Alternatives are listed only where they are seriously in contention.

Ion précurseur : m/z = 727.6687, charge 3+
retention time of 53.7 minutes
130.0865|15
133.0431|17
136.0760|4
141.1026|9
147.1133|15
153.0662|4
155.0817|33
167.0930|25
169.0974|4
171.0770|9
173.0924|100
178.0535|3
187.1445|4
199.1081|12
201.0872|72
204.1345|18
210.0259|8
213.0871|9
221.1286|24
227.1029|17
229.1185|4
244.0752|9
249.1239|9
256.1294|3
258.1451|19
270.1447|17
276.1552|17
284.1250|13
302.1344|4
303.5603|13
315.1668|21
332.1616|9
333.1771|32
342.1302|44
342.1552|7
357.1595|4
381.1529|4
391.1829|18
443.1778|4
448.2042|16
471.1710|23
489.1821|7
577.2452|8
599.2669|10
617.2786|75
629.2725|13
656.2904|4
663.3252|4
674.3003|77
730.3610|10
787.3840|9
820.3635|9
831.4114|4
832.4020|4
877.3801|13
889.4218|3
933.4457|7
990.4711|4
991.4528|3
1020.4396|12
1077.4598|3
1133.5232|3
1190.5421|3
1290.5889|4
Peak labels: 147.1133 y1, 276.1552 y2, 391.1829 y3, 617.2786 y5, 730.3610 y6, 831.4114 y7, 1290.5889 y11, 201.0872 b2, 302.1344 b3, 1077.4598 b9, 1190.5421 b10, 130.0865 y1-NH3, 258.1451 y2-H2O, 599.2669 y5-H2O, 284.1250 b3-H2O, 173.0924 a2, 342.1302 internal PED, 381.1529 internal H[Carbamidomethyl]AD, 471.1710 internal PEDE, 133.0431 immonium C(cam)
Best hit: AETFTFH[Carbamidomethyl]ADIC[Carbamidomethyl]TLPEDEK
P(correct): 70%

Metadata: The sample derives from Equus caballus. Label-free proteomics of equine cheek tooth dentin to find protein changes with ageing and with dental disease (apical infection). Teeth came from three groups of five horses: mature adult, old (healthy, age-matched control for disease) and diseased; this dataset is the dentin part of a four-tissue study. Proteins were subjected to digestion with trypsin. What were the spectra measured on? Q Exactive HF.